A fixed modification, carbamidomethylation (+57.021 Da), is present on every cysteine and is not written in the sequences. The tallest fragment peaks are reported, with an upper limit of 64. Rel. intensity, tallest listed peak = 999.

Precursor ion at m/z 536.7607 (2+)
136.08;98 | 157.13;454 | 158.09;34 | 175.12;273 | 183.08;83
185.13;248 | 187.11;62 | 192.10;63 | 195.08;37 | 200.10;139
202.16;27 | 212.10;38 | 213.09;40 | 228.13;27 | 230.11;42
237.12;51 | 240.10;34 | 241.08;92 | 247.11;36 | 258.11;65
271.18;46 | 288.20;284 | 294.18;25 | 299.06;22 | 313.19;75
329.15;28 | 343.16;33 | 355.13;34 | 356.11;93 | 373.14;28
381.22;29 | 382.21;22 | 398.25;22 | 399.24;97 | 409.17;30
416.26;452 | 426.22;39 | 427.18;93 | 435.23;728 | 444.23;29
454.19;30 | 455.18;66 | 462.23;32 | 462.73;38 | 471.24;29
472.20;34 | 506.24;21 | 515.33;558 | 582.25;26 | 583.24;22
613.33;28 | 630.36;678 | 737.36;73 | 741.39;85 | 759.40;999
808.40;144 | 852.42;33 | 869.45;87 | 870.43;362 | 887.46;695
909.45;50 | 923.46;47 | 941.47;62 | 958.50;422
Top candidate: YTAGYNDIR
How sure: 90%
Runners-up: none close
PTMs: none; Precursor mass error: +7.8 ppm; Intensity explained: 12%; Bond coverage: 5 of 8; Residues whose order the peaks leave open: G4-D7
What each peak is: 136.08 is imm Y, 158.09 is y1-NH3, 175.12 is y1, 237.12 is a2, 247.11 is b2-H2O, 271.18 is y2-NH3, 288.20 is y2, 737.36 is y6, 808.40 is y7, 909.45 is y8
Probable co-eluting peptide: LAQEDVQIR [z=2] - 185.13 is b2, 313.19 is b3, 416.26 is y3, 515.33 is y4, 630.36 is y5, 759.40 is y6, 887.46 is y7, 958.50 is y8

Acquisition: This sample is of Moorella thermoacetica ATCC 39073 origin. The proteins had been digested by trypsin. Fragmentation: HCD; instrument: Orbitrap Fusion Lumos.